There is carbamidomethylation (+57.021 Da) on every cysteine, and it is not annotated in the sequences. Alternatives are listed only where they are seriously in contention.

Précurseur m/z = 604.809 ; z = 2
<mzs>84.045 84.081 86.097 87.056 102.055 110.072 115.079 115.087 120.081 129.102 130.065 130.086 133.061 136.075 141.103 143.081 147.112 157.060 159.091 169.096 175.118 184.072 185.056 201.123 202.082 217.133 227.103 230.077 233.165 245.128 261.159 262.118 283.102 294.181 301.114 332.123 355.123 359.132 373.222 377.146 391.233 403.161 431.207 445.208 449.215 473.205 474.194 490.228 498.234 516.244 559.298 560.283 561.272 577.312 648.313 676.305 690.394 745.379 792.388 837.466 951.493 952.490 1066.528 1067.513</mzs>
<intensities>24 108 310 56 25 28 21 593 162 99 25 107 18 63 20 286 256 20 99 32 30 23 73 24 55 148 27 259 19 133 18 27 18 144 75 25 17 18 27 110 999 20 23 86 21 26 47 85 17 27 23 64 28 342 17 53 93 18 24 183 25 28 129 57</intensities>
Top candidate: AANN(deam)FLWPFK (0.65); alternatively AAN(deam)NFLWPFK (0.30)
The peaks do not settle the modification site.
Neutral mass: 1207.603 Da
Assigned peaks under the best match:
  391.233 y3
  115.087 a2
  577.312 y4
  86.097 imm. L/I
  143.081 b2
  230.077 internal NN(deam)
  147.112 y1
  837.466 y6
  120.081 imm. F
  217.133 internal PF-CO
  294.181 y2
  245.128 internal PF
  1066.528 y8
  377.146 internal NN(deam)F
  84.081 imm. K-NH3
  130.086 y1-NH3
  159.091 imm. W
  129.102 y1-H2O
  690.394 y5
  490.228 internal NN(deam)FL
  301.114 internal ANN(deam)
  560.283 y4-NH3
  1067.513 y8 isotope
  87.056 imm. N
  202.082 internal NN(deam)-CO
  952.490 y7
  373.222 y3-H2O
  431.207 internal WPF
  559.298 y4-H2O
  233.165 internal FL-CO
  261.159 internal FL
  355.123 b4-NH3

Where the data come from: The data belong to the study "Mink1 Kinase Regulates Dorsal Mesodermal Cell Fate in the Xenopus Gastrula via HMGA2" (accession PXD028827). Organism(s): Xenopus tropicalis. Sample conditions: material: whole embryo lysate, soluble fraction; genotype: mink1 crispant; treatment: Cas9 with mink1 sgRNA injection; time: stage 10. The instrument was LTQ Orbitrap Elite.